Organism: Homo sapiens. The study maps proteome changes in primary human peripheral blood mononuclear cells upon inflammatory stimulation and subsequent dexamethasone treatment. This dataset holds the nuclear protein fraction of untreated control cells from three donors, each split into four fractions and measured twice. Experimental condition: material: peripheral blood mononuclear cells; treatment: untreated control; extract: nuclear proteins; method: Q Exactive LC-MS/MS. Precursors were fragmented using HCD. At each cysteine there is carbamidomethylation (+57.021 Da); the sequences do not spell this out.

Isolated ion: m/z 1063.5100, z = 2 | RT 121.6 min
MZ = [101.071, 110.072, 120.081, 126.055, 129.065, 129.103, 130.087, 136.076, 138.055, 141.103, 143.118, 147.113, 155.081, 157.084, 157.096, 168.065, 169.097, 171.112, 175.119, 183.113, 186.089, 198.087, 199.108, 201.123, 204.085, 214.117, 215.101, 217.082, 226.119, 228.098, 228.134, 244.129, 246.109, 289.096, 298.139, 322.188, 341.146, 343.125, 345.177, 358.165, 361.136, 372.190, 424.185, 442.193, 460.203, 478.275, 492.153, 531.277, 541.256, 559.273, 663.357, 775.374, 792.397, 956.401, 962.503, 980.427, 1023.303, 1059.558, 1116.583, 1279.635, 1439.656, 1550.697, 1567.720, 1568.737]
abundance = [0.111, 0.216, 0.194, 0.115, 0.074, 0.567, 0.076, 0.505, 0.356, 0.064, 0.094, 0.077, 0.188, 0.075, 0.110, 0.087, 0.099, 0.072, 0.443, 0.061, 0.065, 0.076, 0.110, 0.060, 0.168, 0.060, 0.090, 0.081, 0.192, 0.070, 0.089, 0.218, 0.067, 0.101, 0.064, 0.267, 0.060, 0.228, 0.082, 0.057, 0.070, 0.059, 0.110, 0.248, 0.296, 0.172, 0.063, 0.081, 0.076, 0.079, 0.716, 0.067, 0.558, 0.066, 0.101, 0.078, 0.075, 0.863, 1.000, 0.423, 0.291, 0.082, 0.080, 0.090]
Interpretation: VDTSGVQCYGPGIEGQGVFR
Reliability: 90%
PTMs: only the fixed ones | Error: +7.3 ppm | Matched intensity: 76% | Backbone bonds with an ion: 13 of 19 | Protein's organism: Homo sapiens
Fragment ions:
| m/z | ion |
|---|---|
| 1116.58 | y11 |
| 1059.56 | y10 |
| 663.36 | y6 |
| 129.10 | internal-GV-CO |
| 792.40 | y7 |
| 136.08 | Imm-Y |
| 175.12 | y1 |
| 1279.64 | y12 |
| 460.20 | b5 |
| 1439.66 | y13 |
| 322.19 | y2 |
| 442.19 | b5-H2O |
| 244.13 | internal-SGV |
| 120.08 | Imm-F |
| 226.12 | internal-SGV-H2O |
| 155.08 | internal-GP |
| 478.28 | y4 |
| 101.07 | Imm-Q |
| 157.10 | internal-GV |
| 289.10 | internal-QC |
| 962.50 | y9 |
| 143.12 | internal-GI-CO |
| 215.10 | b2 |
| 228.13 | internal-VQ |
| 345.18 | internal-TSGV |
| 1550.70 | y14-NH3 |
| 531.28 | a6 |
| 217.08 | internal-DT |
| 1567.72 | y14 |
| 559.27 | b6 |
| 541.26 | b6-H2O |
| 171.11 | internal-GI |
| 228.10 | internal-TSG-H2O |
| 361.14 | internal-DTSG |
| 775.37 | y7-NH3 |
| 246.11 | internal-TSG |
| 298.14 | b3-H2O |